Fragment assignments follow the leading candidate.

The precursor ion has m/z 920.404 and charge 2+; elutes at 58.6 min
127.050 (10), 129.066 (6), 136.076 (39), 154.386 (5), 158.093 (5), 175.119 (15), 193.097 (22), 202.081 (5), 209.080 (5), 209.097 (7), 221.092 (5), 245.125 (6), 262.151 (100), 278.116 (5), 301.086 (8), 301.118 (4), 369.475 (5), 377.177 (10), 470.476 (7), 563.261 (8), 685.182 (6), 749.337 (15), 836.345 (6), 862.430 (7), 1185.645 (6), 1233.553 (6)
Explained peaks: internal GA = 129.066, imm Y = 136.076, y1-NH3 = 158.093, y1 = 175.119, a2 = 193.097, internal NS = 202.081, b2 = 221.092, y2-NH3 = 245.125, y2 = 262.151, b3 = 278.116, y3 = 377.177, y4 = 563.261, y5 = 749.337, y6 = 862.430, y10 = 1233.553
Top candidate: GYGNSQGANEIWWDSR
P(correct): 99%
Mods: none
Chemical formula: C80H110N24O27
Matched intensity: 79%
Backbone bonds with an ion: 9 of 15
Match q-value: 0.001
Observed mass: 1838.793 Da

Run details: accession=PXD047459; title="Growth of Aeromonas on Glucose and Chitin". The study covers Aeromonas bestiarum and Aeromonas rivuli. Recorded for this sample: strain: DSM 13956; material: culture supernatant (secretome); medium: M9 minimal medium with amorphous chitin 0.5 g/L. Digestion protease: trypsin. Acquired on Q Exactive HF with HCD.